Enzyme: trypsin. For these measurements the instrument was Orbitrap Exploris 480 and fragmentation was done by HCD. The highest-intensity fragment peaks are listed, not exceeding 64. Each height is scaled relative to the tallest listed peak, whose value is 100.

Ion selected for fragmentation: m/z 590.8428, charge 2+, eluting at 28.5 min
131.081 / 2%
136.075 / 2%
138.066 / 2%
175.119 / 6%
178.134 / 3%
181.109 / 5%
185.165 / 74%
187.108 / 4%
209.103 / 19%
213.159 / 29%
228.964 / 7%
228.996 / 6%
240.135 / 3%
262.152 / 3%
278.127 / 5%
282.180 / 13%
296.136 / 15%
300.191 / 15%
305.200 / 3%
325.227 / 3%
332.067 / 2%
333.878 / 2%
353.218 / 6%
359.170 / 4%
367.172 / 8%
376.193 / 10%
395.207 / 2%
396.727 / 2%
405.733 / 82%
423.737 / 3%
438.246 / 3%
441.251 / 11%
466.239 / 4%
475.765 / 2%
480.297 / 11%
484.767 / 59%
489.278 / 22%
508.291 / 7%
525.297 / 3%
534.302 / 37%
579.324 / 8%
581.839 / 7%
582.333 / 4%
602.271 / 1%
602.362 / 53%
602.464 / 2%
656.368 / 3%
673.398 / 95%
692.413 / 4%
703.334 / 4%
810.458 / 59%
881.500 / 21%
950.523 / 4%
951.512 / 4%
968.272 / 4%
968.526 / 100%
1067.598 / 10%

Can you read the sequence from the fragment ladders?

The neutral mass is 1179.671 Da for the 2+ precursor at m/z 590.8428.

y series read C-terminus first; origin at water plus a proton (19.018):
y1 175.119: +156.101 = R
y2 262.152: +87.033 = S
y3 376.193: +114.041 = N
y4 489.278: +113.085 = L/I
y5 602.362: +113.084 = L/I
y6 673.398: +71.036 = A
y7 810.458: +137.060 = H
y8 881.500: +71.042 = A
y9 968.526: +87.026 = S
y10 1067.598: +99.072 = V
Taking the last y ion from MH+ leaves 113.08 = L/I

b series read N-terminus first; origin at a proton (1.007):
b2 213.159: +212.152 = a gap that could be L/I + V
b3 300.191: +87.032 = S
b5 508.291: +208.100 = a gap that could be A + H
b6 579.324: +71.033 = A
b7 692.413: +113.089 = L/I

The match is the peptide IVSAHALLNSR. Its calculated mass is 1179.672 Da. Caveat: nothing in these steps tells L from I.

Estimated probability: 99%
Matched peaks: y1 (175.119), internal AH-CO (181.109), a2 (185.165), internal VS (187.108), internal AH (209.103), b2 (213.159), y2 (262.152), internal SAH-H2O (278.127), b3-H2O (282.180), internal SAH (296.136), b3 (300.191), b4-H2O (353.218), y3-NH3 (359.170), internal SAHA (367.172), y3 (376.193), internal VSAH (395.207), y7-H2O^2+ (396.727), y7^2+ (405.733), y8^2+ (441.251), y9-H2O^2+ (475.765), y9^2+ (484.767), y4 (489.278), b5 (508.291), y10-H2O^2+ (525.297), y10^2+ (534.302), b6 (579.324), precursor-H2O^2+ (581.839), precursor-NH3^2+ (582.333), y5 (602.362), y6-NH3 (656.368), y6 (673.398), b7 (692.413), y7 (810.458), y8 (881.500), y9-H2O (950.523), y9 (968.526), y10 (1067.598)